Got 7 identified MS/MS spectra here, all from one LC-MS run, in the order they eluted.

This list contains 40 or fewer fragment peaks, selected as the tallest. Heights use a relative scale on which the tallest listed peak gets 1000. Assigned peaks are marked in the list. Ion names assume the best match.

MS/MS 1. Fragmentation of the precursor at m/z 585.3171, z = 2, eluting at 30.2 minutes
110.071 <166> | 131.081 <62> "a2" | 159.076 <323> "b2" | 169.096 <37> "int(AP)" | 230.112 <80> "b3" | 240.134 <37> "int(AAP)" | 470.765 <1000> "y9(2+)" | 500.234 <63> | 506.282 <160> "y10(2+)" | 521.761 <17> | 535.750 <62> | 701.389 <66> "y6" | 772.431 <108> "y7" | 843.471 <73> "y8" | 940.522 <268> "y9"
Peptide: SAAPAATEKAPR (confidence 90%)

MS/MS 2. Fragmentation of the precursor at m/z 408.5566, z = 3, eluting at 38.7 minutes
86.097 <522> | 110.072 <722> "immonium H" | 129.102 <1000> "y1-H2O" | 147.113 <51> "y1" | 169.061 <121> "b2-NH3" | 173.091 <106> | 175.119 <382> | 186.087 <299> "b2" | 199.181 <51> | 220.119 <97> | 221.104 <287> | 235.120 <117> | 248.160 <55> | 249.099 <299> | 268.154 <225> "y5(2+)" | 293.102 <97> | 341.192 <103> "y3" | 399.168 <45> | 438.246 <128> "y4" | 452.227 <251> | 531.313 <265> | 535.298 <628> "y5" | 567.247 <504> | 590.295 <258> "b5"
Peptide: ANEKFVPPHGK (confidence 99%)

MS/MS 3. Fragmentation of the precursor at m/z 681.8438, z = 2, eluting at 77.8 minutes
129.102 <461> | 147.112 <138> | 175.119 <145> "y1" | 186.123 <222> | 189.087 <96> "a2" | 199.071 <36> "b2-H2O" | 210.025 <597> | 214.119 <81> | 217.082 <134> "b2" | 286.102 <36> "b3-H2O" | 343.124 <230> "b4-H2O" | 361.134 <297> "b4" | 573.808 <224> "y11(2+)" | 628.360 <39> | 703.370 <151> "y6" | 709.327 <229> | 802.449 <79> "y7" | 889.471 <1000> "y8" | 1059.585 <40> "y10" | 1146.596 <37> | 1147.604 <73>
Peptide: DTSGISVDDVAKR (confidence 99%)

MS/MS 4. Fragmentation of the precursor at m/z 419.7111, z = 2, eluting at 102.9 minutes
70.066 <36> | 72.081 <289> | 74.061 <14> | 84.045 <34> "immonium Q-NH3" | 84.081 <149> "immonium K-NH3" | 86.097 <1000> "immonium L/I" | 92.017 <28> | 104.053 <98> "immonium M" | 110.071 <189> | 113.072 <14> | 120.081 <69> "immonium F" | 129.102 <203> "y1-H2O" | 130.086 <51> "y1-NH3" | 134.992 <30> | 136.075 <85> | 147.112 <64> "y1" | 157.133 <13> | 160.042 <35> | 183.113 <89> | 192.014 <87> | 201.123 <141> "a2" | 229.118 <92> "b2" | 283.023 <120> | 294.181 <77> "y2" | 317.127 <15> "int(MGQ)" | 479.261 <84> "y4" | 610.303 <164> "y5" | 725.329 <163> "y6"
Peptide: LDMGQFK (confidence 99%)

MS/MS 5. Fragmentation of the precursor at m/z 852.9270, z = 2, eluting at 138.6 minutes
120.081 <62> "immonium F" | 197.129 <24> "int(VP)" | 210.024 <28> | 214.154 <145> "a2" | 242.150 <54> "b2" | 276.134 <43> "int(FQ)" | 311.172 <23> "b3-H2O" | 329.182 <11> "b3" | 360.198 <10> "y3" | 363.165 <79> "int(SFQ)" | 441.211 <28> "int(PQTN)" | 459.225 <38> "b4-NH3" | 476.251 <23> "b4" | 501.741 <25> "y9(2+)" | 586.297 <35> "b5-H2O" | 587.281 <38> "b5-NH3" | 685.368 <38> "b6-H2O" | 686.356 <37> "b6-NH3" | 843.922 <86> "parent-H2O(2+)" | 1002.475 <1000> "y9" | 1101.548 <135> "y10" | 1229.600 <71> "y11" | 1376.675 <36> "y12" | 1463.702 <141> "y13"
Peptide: QISFQVPQTNAMGQR (confidence 90%)

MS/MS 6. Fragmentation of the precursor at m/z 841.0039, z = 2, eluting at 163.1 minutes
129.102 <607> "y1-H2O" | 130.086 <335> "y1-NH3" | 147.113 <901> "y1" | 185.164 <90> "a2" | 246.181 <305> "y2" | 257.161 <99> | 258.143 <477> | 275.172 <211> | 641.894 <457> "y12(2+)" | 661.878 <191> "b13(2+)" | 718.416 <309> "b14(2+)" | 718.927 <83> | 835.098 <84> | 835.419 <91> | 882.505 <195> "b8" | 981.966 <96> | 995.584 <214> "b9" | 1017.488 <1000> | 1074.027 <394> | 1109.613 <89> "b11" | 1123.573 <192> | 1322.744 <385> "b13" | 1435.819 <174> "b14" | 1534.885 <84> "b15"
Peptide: VLADDRLVIGGVNLVK (confidence 90%)

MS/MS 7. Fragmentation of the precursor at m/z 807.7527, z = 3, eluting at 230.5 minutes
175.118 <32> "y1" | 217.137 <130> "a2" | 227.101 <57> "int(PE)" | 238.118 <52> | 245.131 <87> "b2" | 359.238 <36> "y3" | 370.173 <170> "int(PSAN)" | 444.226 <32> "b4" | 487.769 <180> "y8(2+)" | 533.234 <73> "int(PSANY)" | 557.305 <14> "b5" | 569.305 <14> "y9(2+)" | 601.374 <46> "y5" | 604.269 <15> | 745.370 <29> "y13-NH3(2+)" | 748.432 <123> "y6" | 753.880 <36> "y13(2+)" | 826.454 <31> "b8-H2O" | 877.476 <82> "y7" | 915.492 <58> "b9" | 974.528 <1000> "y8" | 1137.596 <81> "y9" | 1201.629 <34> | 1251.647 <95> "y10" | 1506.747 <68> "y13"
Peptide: MIAQLSTVAPSANYPEFLEALR (confidence 99%)

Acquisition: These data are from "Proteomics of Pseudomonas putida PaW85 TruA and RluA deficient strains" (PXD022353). The sample is from Pseudomonas putida KT2440. Experimental condition: strain: PaW85 (KT2440 isogenic); material: whole cells; genotype: rluA deletion; medium: M9 glucose + casamino acids; time: mid-log phase. Digestion of the proteins employed trypsin. The mass spectrometer was LTQ Orbitrap XL.